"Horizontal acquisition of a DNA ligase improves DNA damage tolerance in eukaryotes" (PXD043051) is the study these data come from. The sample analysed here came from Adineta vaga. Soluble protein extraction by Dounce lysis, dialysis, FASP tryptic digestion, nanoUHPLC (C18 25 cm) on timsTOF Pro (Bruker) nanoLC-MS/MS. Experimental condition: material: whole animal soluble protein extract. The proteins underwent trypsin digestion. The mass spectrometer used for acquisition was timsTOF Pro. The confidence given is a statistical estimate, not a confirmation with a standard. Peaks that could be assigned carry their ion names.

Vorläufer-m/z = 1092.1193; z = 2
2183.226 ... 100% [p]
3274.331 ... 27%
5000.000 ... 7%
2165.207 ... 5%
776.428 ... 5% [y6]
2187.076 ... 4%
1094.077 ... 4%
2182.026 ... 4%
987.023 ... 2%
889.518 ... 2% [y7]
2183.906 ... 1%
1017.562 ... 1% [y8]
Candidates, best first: {"VITFLNHEVIQLPVYLER": "60%"}
Neutral mass: 2182.224 Da